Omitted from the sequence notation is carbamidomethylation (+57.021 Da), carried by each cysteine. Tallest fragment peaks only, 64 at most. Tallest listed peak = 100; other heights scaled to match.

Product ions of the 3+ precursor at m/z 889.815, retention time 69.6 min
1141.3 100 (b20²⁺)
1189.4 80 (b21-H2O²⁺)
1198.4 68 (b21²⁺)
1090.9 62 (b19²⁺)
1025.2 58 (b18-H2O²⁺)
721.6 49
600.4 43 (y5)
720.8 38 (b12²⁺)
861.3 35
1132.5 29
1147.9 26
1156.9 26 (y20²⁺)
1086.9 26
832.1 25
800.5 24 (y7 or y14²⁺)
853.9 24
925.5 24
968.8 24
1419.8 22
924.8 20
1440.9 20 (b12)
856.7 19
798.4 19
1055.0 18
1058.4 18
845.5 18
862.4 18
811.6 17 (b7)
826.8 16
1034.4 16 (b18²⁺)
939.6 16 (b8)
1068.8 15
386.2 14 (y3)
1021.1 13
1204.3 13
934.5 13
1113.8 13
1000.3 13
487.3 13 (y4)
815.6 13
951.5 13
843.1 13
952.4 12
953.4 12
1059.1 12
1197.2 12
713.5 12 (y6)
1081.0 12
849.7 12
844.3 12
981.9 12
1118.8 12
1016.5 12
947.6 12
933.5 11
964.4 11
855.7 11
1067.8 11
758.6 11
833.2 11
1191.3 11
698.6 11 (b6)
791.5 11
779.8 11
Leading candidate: LQLPVFLQQMQNPESLSILTNPR at M+1
Estimated confidence: 30%
Next best: LQLPVFLQQMQN(+0.98)PESLSILTNPR [25%]; LQLPVFLQQMQ(+0.98)NPESLSILTNPR [15%]; LQLPVFLQQ(+0.98)MQNPESLSILTNPR [10%]; another sequence or form [20%]
Protein match: Ubiquilin-4 (UBQLN4, Q9NRR5)
Position in protein: 442-464
Species: Homo sapiens
Measured neutral mass: 2666.423 Da (M+1 peak)

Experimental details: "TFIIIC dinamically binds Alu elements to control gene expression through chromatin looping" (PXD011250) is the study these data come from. This one is from Homo sapiens. Conditions of this sample: extract: chromatin immunoprecipitation, on-bead tryptic digest. Peptides were generated by digestion with trypsin. Instrument: LTQ Orbitrap Velos; fragmentation: CID. Fragment tolerance: 0.5 m/z.